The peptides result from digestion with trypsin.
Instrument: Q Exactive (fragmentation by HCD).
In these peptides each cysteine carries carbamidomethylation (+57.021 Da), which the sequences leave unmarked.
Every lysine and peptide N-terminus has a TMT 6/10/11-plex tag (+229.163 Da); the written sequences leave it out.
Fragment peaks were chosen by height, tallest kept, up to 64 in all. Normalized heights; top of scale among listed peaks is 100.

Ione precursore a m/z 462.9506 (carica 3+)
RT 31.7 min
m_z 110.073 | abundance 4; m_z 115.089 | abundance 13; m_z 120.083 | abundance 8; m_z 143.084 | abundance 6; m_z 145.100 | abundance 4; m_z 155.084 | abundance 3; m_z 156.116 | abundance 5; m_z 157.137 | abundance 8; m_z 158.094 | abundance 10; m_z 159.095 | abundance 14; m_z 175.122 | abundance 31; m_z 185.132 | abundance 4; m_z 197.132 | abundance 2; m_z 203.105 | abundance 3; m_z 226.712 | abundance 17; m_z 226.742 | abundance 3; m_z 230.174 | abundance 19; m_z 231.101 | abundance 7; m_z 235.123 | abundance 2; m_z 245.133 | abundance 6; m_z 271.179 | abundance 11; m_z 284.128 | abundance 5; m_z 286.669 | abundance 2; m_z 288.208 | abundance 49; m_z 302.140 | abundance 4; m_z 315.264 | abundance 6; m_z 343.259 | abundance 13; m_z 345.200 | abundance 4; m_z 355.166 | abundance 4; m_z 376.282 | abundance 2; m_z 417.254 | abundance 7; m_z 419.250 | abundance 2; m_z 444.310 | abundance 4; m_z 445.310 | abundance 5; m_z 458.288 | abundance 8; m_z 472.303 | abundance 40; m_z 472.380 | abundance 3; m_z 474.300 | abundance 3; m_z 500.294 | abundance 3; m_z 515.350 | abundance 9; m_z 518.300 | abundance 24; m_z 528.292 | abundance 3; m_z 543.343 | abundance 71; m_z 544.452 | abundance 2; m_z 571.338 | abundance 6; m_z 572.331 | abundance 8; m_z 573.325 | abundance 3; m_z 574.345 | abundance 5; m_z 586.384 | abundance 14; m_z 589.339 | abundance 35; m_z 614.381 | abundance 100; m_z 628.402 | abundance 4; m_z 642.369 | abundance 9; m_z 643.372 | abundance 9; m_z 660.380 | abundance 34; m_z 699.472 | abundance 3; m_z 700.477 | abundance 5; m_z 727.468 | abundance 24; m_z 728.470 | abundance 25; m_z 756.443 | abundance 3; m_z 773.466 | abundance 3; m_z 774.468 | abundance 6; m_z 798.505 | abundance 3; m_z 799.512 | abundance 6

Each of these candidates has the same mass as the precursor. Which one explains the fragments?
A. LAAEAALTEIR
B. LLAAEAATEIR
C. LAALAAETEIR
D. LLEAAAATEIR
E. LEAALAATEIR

Candidate E. Count of matched b and y ions: 8 for A, 9 for B, 5 for C, 9 for D and 13 for E.

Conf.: secure
Peak assignments:
* 175.122 = y1
* 288.208 = y2
* 417.254 = y3
* 518.300 = y4
* 589.339 = y5
* 660.380 = y6
* 773.466 = y7
* 343.259 = b1
* 472.303 = b2
* 543.343 = b3
* 614.381 = b4
* 727.468 = b5
* 798.505 = b6
* 158.094 = y1-17
* 271.179 = y2-17
* 500.294 = y4-18
* 642.369 = y6-18
* 756.443 = y7-17
* 315.264 = a1
* 444.310 = a2
* 515.350 = a3
* 586.384 = a4
* 699.472 = a5
* 115.089 = int AA-28
* 143.084 = int AA
* 157.137 = int AL-28
* 185.132 = int AL
* 203.105 = int TE-28
* 231.101 = int TE
* 284.128 = int ATE-18
* 302.140 = int ATE
* 230.174 = intact tag